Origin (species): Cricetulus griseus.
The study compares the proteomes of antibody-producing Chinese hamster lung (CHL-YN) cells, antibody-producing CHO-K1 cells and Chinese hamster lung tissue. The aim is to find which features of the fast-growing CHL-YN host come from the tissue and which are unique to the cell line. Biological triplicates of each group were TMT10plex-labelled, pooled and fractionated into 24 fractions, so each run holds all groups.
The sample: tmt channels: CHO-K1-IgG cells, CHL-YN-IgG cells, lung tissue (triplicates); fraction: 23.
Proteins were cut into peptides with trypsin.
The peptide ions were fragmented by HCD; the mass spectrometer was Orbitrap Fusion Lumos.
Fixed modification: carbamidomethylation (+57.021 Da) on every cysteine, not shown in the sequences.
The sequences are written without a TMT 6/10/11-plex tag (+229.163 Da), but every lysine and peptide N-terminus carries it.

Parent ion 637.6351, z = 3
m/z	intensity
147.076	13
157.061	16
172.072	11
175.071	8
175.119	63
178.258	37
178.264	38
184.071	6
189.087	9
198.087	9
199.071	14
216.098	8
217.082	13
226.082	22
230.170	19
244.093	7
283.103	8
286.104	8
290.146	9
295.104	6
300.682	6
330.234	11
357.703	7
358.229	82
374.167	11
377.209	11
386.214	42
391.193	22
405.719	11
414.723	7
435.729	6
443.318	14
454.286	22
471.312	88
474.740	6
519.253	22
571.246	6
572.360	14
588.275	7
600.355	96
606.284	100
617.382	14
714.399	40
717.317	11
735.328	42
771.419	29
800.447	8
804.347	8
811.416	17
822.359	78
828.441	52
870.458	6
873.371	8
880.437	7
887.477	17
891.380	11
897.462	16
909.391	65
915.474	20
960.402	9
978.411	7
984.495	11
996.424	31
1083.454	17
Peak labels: 175.12 y1, 290.15 y2, 391.19 y3, 519.25 y4, 606.28 y5, 735.33 y6, 822.36 y7, 909.39 y8, 996.42 y9, 1083.45 y10, 358.23 b1, 471.31 b2, 600.36 b3, 714.40 b4, 771.42 b5, 828.44 b6, 915.47 b7, 374.17 y3-NH3, 588.28 y5-H2O, 717.32 y6-H2O, 804.35 y7-H2O, 891.38 y8-H2O, 978.41 y9-H2O, 454.29 b2-NH3, 811.42 b6-NH3, 897.46 b7-H2O, 984.50 b8-H2O, 330.23 a1, 443.32 a2, 572.36 a3, 800.45 a6, 887.48 a7, 147.08 internal SS-CO, 157.06 internal SS-H2O, 172.07 internal NG, 175.07 internal SS, 189.09 internal SE-CO, 198.09 internal SQ-H2O, 199.07 internal SE-H2O, 216.10 internal SQ, 217.08 internal SE, 226.08 internal EN-H2O, 244.09 internal EN, 230.17 cleaved tag
Leading candidate: QLENGGSSSSESQTDR
Posterior probability: 99%
Chemical formula: C71[13C]4H124N23[15N]O34
Calculated mass: 1909.8816 Da
Bonds covered: 15 of 15
Order taken from the database: none